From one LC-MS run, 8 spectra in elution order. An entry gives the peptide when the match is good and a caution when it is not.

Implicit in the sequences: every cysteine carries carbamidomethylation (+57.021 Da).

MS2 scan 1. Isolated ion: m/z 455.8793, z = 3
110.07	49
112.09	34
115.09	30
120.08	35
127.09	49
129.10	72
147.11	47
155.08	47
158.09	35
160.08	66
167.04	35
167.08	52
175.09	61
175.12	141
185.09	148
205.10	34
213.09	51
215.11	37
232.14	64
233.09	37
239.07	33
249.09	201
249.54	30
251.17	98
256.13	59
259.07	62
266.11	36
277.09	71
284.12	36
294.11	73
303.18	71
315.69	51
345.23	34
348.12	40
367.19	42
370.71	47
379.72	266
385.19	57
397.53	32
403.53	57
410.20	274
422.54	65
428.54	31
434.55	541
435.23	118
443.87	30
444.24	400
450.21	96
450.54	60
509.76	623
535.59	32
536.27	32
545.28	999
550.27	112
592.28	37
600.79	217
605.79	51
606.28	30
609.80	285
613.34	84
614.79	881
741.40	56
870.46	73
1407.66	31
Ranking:
- M(+15.99)EAMEQERIGR	99%
Elemental formula: C53H92N18O20S2; Intensity explained: 60%; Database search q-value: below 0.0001; Organism: Mus musculus; Stretches of unproven order: none
Assigned peaks: imm. R-NH3 = 112.09; y1-NH3 = 158.09; y1 = 175.12; b2-CH4SO = 213.09; y2-NH3 = 215.11; y2 = 232.14; a2 = 249.09; y4++ = 251.17; b2-H2O = 259.07; b2 = 277.09; b3-CH4SO = 284.12; y5++ = 315.69; y3 = 345.23; b3 = 348.12; y6-H2O++ = 370.71; y6++ = 379.72; prec-CH4SO+++ = 434.55; y7++ = 444.24; prec-NH3+++ = 450.21; y8++ = 509.76; y9-H2O++ = 536.27; y9++ = 545.28; y10-H2O++ = 600.79; y10++ = 609.80; y5-NH3 = 613.34; y6-NH3 = 741.40

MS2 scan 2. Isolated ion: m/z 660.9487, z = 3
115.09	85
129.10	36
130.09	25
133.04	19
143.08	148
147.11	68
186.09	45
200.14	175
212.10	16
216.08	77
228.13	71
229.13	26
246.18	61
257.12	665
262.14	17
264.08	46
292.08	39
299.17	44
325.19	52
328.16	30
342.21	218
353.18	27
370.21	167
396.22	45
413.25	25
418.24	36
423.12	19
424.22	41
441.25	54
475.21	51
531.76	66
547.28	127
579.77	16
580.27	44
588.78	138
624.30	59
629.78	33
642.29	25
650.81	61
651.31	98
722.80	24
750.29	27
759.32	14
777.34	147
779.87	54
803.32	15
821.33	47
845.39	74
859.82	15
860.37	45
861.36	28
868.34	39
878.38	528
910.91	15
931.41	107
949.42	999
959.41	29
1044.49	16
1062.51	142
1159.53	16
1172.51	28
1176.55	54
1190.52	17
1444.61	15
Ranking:
- CMMAQYNRHDSPEDVK	90%
Elemental formula: C80H125N25O28S3; Intensity explained: 9%; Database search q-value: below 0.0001; Stretches of unproven order: A4-D14
Assigned peaks: y1-H2O = 129.10; y1-NH3 = 130.09; a1 = 133.04; y1 = 147.11; y2 = 246.18; a2 = 264.08; b2 = 292.08; b3 = 423.12; y13++ = 779.87; y14++ = 845.39; b14-NH3++ = 859.82; b14++ = 868.34; y15++ = 910.91

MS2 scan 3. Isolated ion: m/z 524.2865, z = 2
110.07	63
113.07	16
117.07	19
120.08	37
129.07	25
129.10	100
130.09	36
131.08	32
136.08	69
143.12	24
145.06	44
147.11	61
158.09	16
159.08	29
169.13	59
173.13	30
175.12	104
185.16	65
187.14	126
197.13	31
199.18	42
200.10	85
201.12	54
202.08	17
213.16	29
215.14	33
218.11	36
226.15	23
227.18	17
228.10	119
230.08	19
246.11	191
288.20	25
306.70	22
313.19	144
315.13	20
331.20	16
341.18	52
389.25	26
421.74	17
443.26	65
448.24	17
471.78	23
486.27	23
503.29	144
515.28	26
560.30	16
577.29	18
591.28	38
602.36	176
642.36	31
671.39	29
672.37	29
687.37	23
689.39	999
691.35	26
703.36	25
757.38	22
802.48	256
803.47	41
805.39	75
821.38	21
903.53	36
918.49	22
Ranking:
- SGTIESGGVLK	90%
Elemental formula: C44H78N12O17; Intensity explained: 60%; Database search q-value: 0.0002; Organism: Mus musculus; Stretches of unproven order: S1-G2, E5-L10
Assigned peaks: a2 = 117.07; y1-H2O = 129.10; y1-NH3 = 130.09; int(GT-CO) = 131.08; b2 = 145.06; y1 = 147.11; int(GT) = 159.08; int(VL-CO) = 185.16; int(TI-CO) = 187.14; int(TI-H2O) = 197.13; int(SGG) = 202.08; int(VL) = 213.16; int(TI) = 215.14; a3 = 218.11; b3-H2O = 228.10; b3 = 246.11; b4-H2O = 341.18; y9-H2O++ = 443.26; y10-H2O++ = 471.78; prec-H2O++ = 515.28; y7-H2O = 671.39; y7-NH3 = 672.37; y7 = 689.39; y8 = 802.48; y9 = 903.53

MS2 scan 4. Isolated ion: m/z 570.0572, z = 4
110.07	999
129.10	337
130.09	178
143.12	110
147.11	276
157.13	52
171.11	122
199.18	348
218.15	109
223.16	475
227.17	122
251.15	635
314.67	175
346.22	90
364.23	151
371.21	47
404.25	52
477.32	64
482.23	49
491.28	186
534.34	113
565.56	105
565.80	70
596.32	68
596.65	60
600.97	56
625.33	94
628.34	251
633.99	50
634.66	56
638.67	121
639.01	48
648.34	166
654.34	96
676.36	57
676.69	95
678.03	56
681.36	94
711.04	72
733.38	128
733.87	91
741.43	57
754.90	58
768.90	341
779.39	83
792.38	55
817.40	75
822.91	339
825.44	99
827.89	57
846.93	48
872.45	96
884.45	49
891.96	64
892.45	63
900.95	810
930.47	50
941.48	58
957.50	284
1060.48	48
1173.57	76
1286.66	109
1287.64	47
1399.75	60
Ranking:
- HLIIGVSSDRGLCGAIHSSVAK	99%
Elemental formula: C97H165N31O30S; Intensity explained: 84%; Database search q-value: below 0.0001; Organism: Mus musculus; Stretches of unproven order: H1-L2, S8-G14
Assigned peaks: imm. H = 110.07; y1-H2O = 129.10; y1-NH3 = 130.09; int(IG-CO) = 143.12; y1 = 147.11; int(IG) = 171.11; int(LI-CO) = 199.18; y2 = 218.15; a2 = 223.16; int(LI) = 227.17; b2 = 251.15; y6++ = 314.67; b3-H2O = 346.22; b3 = 364.23; y7++ = 371.21; y4 = 404.25; b4 = 477.32; y5 = 491.28; b5 = 534.34; prec-H2O++++ = 565.56; prec-NH3++++ = 565.80; b17+++ = 596.32; y18+++ = 600.97; b18+++ = 625.33; y6 = 628.34; y19+++ = 638.67; b19+++ = 654.34; y20+++ = 676.36; y20+++ isotope = 676.69; b21+++ = 711.04; b14++ = 733.38; y7 = 741.43; b15++ = 768.90; y15++ = 779.39; y16++ = 822.91; b16++ = 825.44; y17++ = 872.45; y18-NH3++ = 892.45; y18++ = 900.95; y19++ = 957.50

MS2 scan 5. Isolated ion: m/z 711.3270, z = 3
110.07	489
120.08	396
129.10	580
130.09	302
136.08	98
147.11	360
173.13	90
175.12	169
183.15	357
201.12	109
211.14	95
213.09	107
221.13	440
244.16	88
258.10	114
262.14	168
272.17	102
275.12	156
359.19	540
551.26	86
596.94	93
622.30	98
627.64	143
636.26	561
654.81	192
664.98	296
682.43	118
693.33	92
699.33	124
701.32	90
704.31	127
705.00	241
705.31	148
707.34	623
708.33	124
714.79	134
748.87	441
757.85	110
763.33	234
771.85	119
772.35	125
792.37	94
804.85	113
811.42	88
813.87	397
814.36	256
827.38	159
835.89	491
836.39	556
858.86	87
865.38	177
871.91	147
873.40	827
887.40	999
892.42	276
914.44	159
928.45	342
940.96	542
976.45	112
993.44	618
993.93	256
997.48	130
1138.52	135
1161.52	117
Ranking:
- FGCRDPVRTCFETFPDK	90%
Elemental formula: C93H138N26O28S2; Intensity explained: 38%; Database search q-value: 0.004; Stretches of unproven order: F1-D5, P6-E12
Assigned peaks: imm. F = 120.08; y1-H2O = 129.10; y1-NH3 = 130.09; y1 = 147.11; y2 = 262.14; y3 = 359.19; b5 = 636.26; prec-H2O+++ = 705.31; y12++ = 748.87; b12++ = 763.33; b13-H2O++ = 804.85; b13++ = 813.87; b7-H2O = 814.36; b14++ = 887.40; b16++ = 993.44

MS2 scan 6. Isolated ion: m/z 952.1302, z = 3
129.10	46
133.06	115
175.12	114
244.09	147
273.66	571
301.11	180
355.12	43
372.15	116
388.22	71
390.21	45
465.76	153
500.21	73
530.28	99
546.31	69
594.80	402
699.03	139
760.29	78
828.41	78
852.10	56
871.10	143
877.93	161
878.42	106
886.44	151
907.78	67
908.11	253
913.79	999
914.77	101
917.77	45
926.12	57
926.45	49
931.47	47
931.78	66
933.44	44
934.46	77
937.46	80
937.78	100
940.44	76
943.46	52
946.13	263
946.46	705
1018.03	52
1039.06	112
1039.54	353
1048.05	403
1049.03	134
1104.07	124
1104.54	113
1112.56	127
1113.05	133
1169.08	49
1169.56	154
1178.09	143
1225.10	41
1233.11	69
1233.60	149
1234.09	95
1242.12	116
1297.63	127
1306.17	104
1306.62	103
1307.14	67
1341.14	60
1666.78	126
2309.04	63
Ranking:
- DQGAQMEPLLPTRNDEEAVVDRGGTR	99%
Elemental formula: C116H192N38O44S; Intensity explained: 70%; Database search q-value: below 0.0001; Stretches of unproven order: P8-L10, P11-D15, A18-D21, G23-T25
Assigned peaks: y1 = 175.12; b2 = 244.09; y5++ = 273.66; b3 = 301.11; b4-NH3 = 355.12; b4 = 372.15; y4 = 390.21; y9++ = 465.76; b5 = 500.21; y10++ = 530.28; y5 = 546.31; y11++ = 594.80; b7 = 760.29; y23+++ = 852.10; y24+++ = 871.10; y16-NH3++ = 877.93; y16++ = 886.44; y25+++ = 913.79; y17-NH3++ = 934.46; prec-H2O+++ = 946.13; prec-NH3+++ = 946.46; y19-NH3++ = 1039.54; y19++ = 1048.05; y20++ = 1112.56; y21-H2O++ = 1169.08; y21-NH3++ = 1169.56; y21++ = 1178.09; y22-NH3++ = 1233.60; y22++ = 1242.12; y24-NH3++ = 1297.63; b15 = 1666.78; b21 = 2309.04

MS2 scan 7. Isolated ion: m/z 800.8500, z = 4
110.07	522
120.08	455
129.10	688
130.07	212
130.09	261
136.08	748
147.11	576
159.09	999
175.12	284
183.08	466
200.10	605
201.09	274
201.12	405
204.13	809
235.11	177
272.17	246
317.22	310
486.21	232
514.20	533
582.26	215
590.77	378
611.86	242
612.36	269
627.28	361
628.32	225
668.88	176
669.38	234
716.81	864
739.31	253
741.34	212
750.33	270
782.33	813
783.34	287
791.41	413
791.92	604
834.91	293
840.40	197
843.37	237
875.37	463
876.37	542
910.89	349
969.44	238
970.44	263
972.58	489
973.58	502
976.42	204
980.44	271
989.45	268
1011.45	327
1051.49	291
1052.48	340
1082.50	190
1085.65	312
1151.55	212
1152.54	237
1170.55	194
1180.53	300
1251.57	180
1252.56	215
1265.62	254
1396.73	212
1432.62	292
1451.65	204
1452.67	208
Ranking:
- AQQFYRDAAEAEAWMGEQELHMM(+15.99)GQEK	60%
- AQQFYRDAAEAEAWMGEQELHM(+15.99)MGQEK	35%
The site of the modification is ambiguous.
Assigned peaks (first sequence): imm. H = 110.07; imm. F = 120.08; y1-H2O = 129.10; y1-NH3 = 130.09; imm. Y = 136.08; y1 = 147.11; imm. W = 159.09; b2-NH3 = 183.08; b2 = 200.10; int(AE) = 201.09; b10-NH3++ = 582.26; b10++ = 590.77; y12++ = 716.81; y6 = 739.31; y13-CH4SO++ = 750.33; y13++ = 782.33; y14-CH4SO++ = 843.37; y14++ = 875.37; y7 = 876.37; y15++ = 910.89; b8 = 980.44; y8 = 989.45; b9 = 1051.49; a10 = 1152.54; b10 = 1180.53; b11 = 1251.57; y12 = 1432.62; b13 = 1451.65; b13 isotope = 1452.67
Likely co-fragmented peptide: DFNHINVELSLLGK, charge 2, m/z 799.93; its peaks: y2 = 204.13; y3 = 317.22; b4 = 514.20; b5 = 627.28; b7 = 840.40; b8 = 969.44; y10 = 1085.65

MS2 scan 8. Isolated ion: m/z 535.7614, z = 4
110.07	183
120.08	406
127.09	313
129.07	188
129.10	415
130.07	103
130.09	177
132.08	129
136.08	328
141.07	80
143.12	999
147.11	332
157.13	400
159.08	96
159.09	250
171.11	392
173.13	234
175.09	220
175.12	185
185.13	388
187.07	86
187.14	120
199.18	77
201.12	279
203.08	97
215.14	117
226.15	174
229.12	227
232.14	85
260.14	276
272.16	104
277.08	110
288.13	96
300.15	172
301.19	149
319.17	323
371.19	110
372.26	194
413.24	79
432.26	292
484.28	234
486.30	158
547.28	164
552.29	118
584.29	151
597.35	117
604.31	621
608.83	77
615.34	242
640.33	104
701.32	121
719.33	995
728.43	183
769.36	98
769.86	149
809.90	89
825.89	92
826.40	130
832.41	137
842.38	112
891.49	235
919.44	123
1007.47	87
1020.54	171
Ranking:
- GITWGEDTLM(+15.99)EYLENPKK	99%
Elemental formula: C95H146N22O32S; Intensity explained: 33%; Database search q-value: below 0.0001; Organism: Mus musculus; Stretches of unproven order: G1-I2, W4-L9, P16-K17
Assigned peaks: y1-H2O = 129.10; y1-NH3 = 130.09; imm. Y = 136.08; a2 = 143.12; y1 = 147.11; imm. W = 159.09; b2 = 171.11; b3 = 272.16; y3 = 372.26; y4 = 486.30; y9-CH4SO++ = 552.29; y9++ = 584.29; y5 = 615.34; y6 = 728.43; b8-H2O = 842.38; y7 = 891.49; y8 = 1020.54

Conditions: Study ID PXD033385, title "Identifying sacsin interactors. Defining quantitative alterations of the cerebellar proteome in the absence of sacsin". Organisms in this study: Homo sapiens and Mus musculus. Experimental condition: strain: C57BL/6; material: cerebellum; genotype: Sacs knockout; extract: whole tissue lysate (8 M urea); method: Orbitrap Exploris 480. Proteins were digested with trypsin. Fragmentation | HCD.